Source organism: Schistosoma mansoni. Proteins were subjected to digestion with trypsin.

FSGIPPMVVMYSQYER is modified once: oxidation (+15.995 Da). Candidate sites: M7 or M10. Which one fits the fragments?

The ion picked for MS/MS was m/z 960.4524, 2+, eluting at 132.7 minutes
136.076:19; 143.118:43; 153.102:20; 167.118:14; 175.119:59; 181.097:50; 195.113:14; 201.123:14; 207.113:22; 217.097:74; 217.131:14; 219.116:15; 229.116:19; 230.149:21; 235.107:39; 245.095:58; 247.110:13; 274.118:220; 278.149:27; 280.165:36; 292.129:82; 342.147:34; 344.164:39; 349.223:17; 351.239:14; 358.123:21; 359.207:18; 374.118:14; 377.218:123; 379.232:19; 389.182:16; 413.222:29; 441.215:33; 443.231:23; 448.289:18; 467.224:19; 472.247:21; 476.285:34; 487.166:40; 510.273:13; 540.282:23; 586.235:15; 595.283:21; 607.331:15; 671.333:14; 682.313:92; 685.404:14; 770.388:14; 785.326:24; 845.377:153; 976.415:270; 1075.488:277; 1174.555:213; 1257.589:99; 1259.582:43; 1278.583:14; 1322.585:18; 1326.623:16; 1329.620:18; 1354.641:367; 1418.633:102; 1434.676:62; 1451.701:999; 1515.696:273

M7, not M10, is consistent with y7 at 976.415, y8 at 1075.488 and y9 at 1174.555. So it is M7: FSGIPPM[Oxidation]VVMYSQYER.

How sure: 99%
Fragment ions: y1 175.119, y3 467.224, y4 595.283, y5 682.313, y6 845.377, y7 976.415, y8 1075.488, y9 1174.555, y11 1418.633, y12 1515.696, b2 235.107, b3 292.129, y10-CH4SO 1257.589, y11-CH4SO 1354.641, y12-CH4SO 1451.701, b2-H2O 217.097, b3-H2O 274.118, a2 207.113, int. PP-CO 167.118, int. PP 195.113, int. M[Oxidation]V-CO 219.116, int. PM[Oxidation] 245.095, int. M[Oxidation]V 247.110, int. PPM[Oxidation] 342.147, int. PM[Oxidation]V 344.164, int. PPM[Oxidation]V 441.215, int. PM[Oxidation]VV 443.231, int. PPM[Oxidation]VV 540.282, imm(Y) 136.076